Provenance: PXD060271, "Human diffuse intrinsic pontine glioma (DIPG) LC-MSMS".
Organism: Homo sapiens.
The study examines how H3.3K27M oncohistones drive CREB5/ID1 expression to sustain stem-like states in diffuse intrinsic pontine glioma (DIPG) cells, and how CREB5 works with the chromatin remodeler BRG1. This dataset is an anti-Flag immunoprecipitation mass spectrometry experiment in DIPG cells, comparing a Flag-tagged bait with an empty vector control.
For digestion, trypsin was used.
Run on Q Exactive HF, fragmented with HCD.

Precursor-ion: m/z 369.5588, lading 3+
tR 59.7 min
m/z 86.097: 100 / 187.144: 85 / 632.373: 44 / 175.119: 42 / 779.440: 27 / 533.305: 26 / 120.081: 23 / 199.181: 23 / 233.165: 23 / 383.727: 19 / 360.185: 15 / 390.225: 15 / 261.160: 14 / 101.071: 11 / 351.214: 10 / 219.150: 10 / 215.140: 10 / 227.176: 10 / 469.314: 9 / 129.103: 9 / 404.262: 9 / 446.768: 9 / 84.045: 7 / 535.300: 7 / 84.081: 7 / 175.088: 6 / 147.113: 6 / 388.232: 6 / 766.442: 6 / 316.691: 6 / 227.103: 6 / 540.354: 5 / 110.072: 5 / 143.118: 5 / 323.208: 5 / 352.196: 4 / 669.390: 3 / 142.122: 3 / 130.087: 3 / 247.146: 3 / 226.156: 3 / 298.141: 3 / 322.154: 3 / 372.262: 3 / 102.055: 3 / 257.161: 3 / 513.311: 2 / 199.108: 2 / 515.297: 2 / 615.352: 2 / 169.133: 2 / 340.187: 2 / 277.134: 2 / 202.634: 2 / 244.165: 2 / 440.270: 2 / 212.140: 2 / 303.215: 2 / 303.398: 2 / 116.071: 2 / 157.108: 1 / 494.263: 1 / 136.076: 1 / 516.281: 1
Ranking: {"TIIFVETKR": "confident"}
Mods: none
Elemental formula: C51H87N13O14
Calculated mass: 1105.6495 Da
Bonds covered: 7 of 8
Protein's organism: Homo sapiens
Observed mass: 1105.655 Da
Stretches of unproven order: T1-I2
Peak identities:
m/z 86.097: 100 [L/I immonium] / 187.144: 85 [a2+] / 632.373: 44 [y5+] / 175.119: 42 [y1+] / 779.440: 27 [y6+] / 533.305: 26 [y4+] / 120.081: 23 [F immonium] / 199.181: 23 [internal II-CO] / 233.165: 23 [internal IF-CO] / 383.727: 19 [unassigned] / 360.185: 15 [unassigned] / 390.225: 15 [y6++] / 261.160: 14 [internal IF] / 101.071: 11 [unassigned] / 351.214: 10 [unassigned] / 219.150: 10 [internal FV-CO] / 215.140: 10 [b2+] / 227.176: 10 [internal II] / 469.314: 9 [unassigned] / 129.103: 9 [unassigned] / 404.262: 9 [y3+] / 446.768: 9 [y7++] / 84.045: 7 [E-H2O immonium] / 535.300: 7 [unassigned] / 84.081: 7 [K-NH3 immonium] / 175.088: 6 [unassigned] / 147.113: 6 [unassigned] / 388.232: 6 [unassigned] / 766.442: 6 [unassigned] / 316.691: 6 [y5++] / 227.103: 6 [unassigned] / 540.354: 5 [unassigned] / 110.072: 5 [unassigned] / 143.118: 5 [unassigned] / 323.208: 5 [unassigned] / 352.196: 4 [unassigned] / 669.390: 3 [unassigned] / 142.122: 3 [unassigned] / 130.087: 3 [unassigned] / 247.146: 3 [internal FV] / 226.156: 3 [unassigned] / 298.141: 3 [unassigned] / 322.154: 3 [unassigned] / 372.262: 3 [unassigned] / 102.055: 3 [E immonium] / 257.161: 3 [unassigned] / 513.311: 2 [unassigned] / 199.108: 2 [unassigned] / 515.297: 2 [y4-H2O+] / 615.352: 2 [y5-NH3+] / 169.133: 2 [unassigned] / 340.187: 2 [unassigned] / 277.134: 2 [unassigned] / 202.634: 2 [y3++] / 244.165: 2 [unassigned] / 440.270: 2 [unassigned] / 212.140: 2 [unassigned] / 303.215: 2 [y2+] / 303.398: 2 [unassigned] / 116.071: 2 [unassigned] / 157.108: 1 [y1-H2O+] / 494.263: 1 [unassigned] / 136.076: 1 [unassigned] / 516.281: 1 [y4-NH3+]